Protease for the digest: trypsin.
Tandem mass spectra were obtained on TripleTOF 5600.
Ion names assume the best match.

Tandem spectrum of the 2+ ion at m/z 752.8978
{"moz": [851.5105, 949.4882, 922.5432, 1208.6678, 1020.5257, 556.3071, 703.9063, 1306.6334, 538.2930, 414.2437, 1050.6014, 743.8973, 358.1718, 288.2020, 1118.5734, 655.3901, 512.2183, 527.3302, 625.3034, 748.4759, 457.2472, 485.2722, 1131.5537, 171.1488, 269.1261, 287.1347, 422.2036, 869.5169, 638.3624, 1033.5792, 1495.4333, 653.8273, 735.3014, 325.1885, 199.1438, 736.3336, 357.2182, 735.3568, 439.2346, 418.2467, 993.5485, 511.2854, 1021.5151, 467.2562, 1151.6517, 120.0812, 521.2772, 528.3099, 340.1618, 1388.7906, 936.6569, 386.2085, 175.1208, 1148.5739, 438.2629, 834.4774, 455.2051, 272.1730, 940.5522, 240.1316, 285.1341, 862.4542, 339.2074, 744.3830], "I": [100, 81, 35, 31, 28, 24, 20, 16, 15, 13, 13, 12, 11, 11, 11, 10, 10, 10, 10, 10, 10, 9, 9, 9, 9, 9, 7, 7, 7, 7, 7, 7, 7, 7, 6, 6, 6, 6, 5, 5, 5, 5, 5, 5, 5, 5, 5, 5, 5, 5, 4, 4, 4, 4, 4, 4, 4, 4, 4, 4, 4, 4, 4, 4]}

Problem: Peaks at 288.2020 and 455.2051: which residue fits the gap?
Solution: The match is serine (S) with phosphorylation: gap 167.0031, residue mass 166.9984.

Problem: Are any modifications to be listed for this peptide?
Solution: Yes. Reportable: phosphorylation on S12.

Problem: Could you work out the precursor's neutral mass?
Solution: Computed: 1503.781 Da. Method: (m/z − 1.00728) × 2.

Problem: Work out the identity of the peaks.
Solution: {"171.15": "a2", "175.12": "y1", "199.14": "b2", "269.13": "internal GTQ-H2O", "287.13": "internal GTQ", "288.20": "y2", "325.19": "internal PVQ", "339.21": "b4-H2O", "357.22": "b4", "358.17": "internal GTQA", "414.24": "y4-H3PO4", "455.21": "y3", "467.26": "b5-H2O", "485.27": "b5", "512.22": "y4", "527.33": "y5-H3PO4", "528.31": "a6", "538.29": "b6-H2O", "556.31": "b6", "625.30": "y5", "653.83": "y12 2+", "655.39": "y6-H3PO4", "703.91": "parent-H3PO4 2+", "735.36": "y6-H2O", "736.33": "y6-NH3", "743.90": "parent-H2O 2+", "744.38": "parent-NH3 2+", "851.51": "y8-H3PO4", "922.54": "y9-H3PO4", "949.49": "y8", "1020.53": "y9", "1033.58": "b11-NH3", "1050.60": "b11", "1131.55": "y10-NH3", "1148.57": "y10", "1151.65": "y11-H3PO4", "1208.67": "y12-H3PO4", "1306.63": "y12"}

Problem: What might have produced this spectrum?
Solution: VVGTQAPVQLGS[+79.9663]LR - 99%

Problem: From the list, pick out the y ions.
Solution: y1, y2, y3, y4, y5, y8, y9, y10 and y12.

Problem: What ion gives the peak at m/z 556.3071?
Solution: The signal at m/z 556.3071 corresponds to b6, namely the first 6 residues (VVGTQA), charge 1+.

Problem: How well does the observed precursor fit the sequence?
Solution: Expected m/z 752.8978; deviation 0.0 ppm.

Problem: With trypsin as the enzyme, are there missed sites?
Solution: None.